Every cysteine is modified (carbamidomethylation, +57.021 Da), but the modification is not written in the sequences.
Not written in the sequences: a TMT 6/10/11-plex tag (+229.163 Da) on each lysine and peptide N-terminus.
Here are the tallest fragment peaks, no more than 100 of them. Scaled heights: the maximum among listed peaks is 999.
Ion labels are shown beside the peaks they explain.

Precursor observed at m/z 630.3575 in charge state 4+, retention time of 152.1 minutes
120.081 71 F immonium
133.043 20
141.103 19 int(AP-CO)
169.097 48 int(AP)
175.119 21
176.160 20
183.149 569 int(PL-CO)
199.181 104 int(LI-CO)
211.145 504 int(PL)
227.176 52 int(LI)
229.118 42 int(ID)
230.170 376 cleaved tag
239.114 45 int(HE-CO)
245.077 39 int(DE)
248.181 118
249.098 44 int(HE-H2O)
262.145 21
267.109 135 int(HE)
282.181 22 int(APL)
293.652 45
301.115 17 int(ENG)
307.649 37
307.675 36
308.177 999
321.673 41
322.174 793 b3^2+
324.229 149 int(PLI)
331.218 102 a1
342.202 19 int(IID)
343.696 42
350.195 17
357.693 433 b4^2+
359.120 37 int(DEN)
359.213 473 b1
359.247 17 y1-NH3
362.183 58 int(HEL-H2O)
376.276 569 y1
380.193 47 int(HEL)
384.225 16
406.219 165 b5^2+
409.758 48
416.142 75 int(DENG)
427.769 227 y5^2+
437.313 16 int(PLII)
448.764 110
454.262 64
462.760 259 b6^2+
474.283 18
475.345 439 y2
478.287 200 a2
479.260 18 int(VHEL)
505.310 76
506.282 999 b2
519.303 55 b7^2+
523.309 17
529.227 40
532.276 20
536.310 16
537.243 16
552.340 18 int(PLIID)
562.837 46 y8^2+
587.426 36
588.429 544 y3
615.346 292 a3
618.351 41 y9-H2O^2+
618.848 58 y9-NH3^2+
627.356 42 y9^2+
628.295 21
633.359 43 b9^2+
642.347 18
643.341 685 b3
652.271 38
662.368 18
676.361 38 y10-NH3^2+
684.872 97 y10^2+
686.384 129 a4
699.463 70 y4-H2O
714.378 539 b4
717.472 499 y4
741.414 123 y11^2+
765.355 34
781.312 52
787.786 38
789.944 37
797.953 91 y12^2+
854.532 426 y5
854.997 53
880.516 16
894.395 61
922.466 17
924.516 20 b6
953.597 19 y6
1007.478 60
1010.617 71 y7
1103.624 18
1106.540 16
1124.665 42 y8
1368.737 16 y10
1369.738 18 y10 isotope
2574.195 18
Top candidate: EFHAPLIIDENGVHELVK
Certainty: firm
Modified residues: only the fixed ones | Calculated monoisotopic mass: 2517.3997 Da | Share of listed intensity explained: 82% | Cleavages seen: 17 of 17 | Source protein: UDP-N-acetylhexosamine pyrophosphorylase (UAP1, Q16222) | Protein positions: 502-519 | Protein's organism: Homo sapiens | Neutral mass: 2517.401 Da | Residues whose order the peaks leave open: none

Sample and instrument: The sample was sourced from Homo sapiens. The digestion used trypsin. The instrument was Q Exactive, and the fragmentation method was HCD.